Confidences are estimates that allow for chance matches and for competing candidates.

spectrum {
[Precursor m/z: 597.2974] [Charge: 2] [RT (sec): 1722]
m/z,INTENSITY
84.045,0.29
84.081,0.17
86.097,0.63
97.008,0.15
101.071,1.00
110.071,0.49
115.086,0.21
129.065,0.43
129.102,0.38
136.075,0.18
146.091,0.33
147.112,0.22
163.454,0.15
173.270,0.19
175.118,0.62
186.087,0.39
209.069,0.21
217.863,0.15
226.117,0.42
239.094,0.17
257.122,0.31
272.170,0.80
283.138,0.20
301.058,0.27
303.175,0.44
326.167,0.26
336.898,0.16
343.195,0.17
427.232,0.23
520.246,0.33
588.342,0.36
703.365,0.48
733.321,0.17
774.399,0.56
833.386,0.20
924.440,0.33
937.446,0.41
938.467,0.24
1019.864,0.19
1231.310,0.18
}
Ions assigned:
101.071  a2
86.097  immonium L/I
175.118  y1
774.399  y7
703.365  y6
129.065  b2
588.342  y5
257.122  b3
84.045  immonium Q-NH3
136.075  immonium Y
Sequence: AGQYADSNLVR
Reliability: 99%
Intensity explained: 37%; Backbone bonds with an ion: 6 of 10; Taxon: Nitrospira moscoviensis; Neutral mass: 1192.580 Da; Stretches of unproven order: A1-G2, S7-V10

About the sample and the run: Species: Nitrospira moscoviensis. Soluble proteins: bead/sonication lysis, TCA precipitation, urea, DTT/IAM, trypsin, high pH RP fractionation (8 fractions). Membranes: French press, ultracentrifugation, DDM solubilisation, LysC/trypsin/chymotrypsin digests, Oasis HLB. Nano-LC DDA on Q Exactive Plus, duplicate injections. Sample conditions: run type: fraction series; strain: M-1; genome: NZ_CP011801.1; material: cells; medium: NOB mineral salts medium with nitrite; setting: membrane bioreactor, steady state; extract: soluble protein fraction, high pH reversed-phase fractionated; fraction: high pH fraction 2. enzyme=trypsin.